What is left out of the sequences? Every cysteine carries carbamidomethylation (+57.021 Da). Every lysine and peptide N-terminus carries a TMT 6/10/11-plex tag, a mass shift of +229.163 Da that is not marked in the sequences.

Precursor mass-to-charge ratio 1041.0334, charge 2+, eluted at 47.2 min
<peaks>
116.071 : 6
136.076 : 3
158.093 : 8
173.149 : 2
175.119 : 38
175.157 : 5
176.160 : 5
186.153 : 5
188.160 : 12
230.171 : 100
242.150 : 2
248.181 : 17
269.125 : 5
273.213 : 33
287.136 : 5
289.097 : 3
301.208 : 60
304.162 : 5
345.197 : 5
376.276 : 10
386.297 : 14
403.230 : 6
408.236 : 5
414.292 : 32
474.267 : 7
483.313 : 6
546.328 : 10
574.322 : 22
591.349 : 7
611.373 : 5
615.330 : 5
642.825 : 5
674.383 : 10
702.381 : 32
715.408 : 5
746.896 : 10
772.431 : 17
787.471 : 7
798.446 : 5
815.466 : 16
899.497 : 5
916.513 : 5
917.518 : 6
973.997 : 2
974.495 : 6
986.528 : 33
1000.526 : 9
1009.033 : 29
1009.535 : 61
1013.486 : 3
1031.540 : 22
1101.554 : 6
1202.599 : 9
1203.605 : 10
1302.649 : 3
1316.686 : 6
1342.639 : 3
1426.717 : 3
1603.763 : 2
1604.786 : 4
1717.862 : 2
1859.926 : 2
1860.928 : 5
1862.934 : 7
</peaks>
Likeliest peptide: ALCQITDSTM[+15.9949]LQAVER
Confidence: high
PTMs: oxidation on M10
Theoretical neutral mass: 2080.0496 Da
Intensity explained: 76%
Backbone bonds with an ion: 12 of 15
Protein match: Coatomer subunit gamma-1 (Copg1, Q9QZE5)
Precursor neutral mass: 2080.052 Da
Peak identities:
| m/z | ion |
|---|---|
| 158.093 | y(1)-NH3+ |
| 175.119 | y(1)+ |
| 230.171 | intact tag |
| 242.150 | int. QI |
| 273.213 | a(1)+ |
| 287.136 | y(2)-NH3+ |
| 289.097 | int. CQ |
| 301.208 | b(1)+ |
| 304.162 | y(2)+ |
| 386.297 | a(2)+ |
| 403.230 | y(3)+ |
| 414.292 | b(2)+ |
| 474.267 | y(4)+ |
| 546.328 | a(3)+ |
| 574.322 | b(3)+ |
| 674.383 | a(4)+ |
| 702.381 | b(4)+ |
| 715.408 | y(6)+ |
| 787.471 | a(5)+ |
| 798.446 | b(5)-NH3+ |
| 815.466 | b(5)+ |
| 899.497 | y(8)-CH4SO+ |
| 916.513 | b(6)+ |
| 986.528 | y(9)-CH4SO+ |
| 1009.033 | parent-CH4SO++ |
| 1009.535 | parent-CH4SO++ isotope |
| 1031.540 | b(7)+ |
| 1101.554 | b(8)-NH3+ |
| 1202.599 | b(9)-NH3+ |
| 1203.605 | b(9)-NH3+ isotope |
| 1302.649 | b(10)-CH4SO+ |

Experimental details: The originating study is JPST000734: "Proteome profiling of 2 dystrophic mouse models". The sample originates from Mus musculus. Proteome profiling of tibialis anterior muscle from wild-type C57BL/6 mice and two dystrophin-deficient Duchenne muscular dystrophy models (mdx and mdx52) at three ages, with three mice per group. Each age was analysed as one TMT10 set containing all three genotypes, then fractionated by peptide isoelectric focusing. Experimental condition: strain: C57BL/6 background; material: tibialis anterior muscle; health: mixed: healthy and Duchenne muscular dystrophy models; multiplexed genotypes: wild type, mdx, mdx52 (3 mice each); fraction: IEF fraction 36. The sample was digested using trypsin. Acquisition: HCD on Q Exactive.